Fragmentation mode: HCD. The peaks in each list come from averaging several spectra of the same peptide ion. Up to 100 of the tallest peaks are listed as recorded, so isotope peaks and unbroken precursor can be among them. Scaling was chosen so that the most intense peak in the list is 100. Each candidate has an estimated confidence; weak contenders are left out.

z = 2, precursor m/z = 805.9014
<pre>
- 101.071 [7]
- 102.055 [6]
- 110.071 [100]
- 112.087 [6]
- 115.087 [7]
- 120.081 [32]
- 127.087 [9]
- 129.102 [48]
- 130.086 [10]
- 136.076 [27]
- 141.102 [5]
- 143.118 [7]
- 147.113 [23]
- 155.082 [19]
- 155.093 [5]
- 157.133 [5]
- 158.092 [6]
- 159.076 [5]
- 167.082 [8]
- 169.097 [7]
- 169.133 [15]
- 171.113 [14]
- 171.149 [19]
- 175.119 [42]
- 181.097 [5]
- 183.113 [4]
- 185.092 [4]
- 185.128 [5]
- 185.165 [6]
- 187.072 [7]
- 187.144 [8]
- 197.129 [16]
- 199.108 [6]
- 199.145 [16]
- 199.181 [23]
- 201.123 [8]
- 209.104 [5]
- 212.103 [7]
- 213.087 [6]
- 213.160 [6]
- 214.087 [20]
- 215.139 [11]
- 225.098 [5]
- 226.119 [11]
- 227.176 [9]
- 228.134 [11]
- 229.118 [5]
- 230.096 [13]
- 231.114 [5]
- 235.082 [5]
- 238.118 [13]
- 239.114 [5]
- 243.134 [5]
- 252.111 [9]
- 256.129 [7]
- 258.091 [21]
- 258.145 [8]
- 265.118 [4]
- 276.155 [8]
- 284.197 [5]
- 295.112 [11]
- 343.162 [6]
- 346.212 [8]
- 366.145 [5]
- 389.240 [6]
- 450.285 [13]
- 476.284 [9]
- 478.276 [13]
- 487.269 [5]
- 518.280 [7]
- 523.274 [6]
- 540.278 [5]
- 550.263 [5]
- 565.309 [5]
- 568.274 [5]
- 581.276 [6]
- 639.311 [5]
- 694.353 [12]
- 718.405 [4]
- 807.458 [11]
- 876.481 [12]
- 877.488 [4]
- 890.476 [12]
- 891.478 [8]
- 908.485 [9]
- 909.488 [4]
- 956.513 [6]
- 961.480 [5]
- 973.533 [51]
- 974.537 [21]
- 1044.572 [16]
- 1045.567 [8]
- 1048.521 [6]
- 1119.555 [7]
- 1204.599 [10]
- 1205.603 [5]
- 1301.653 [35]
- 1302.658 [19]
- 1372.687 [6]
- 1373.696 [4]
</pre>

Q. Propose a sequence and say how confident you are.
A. THAPC[Carbamidomethyl]APGTLETLSR
Estimated confidence: 99%

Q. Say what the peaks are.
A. 175.119 y1 +R, 476.284 y4 +TLS, 718.405 y6 +LE, 876.481 y8 +GT, 973.533 y9 +P, 487.269 y9++, 1044.572 y10 +A, 1204.599 y11 +C[Carbamidomethyl], 1301.653 y12 +P, 1372.687 y13 +A, 239.114 b2 +TH, 158.092 y1-NH3, 956.513 y9-NH3, 226.119 internal APG, 238.118 internal PGT-H2O, 256.129 internal PGT, 102.055 immonium E, 110.071 immonium H, 112.087 immonium R-NH3, 877.488 y8 isotope, 974.537 y9 isotope, 1045.567 y10 isotope, 1205.603 y11 isotope, 1302.658 y12 isotope, 1373.696 y13 isotope

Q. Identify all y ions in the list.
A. y1, y4, y6, y8, y9, y10, y11, y12 and y13.

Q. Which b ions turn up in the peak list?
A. b2.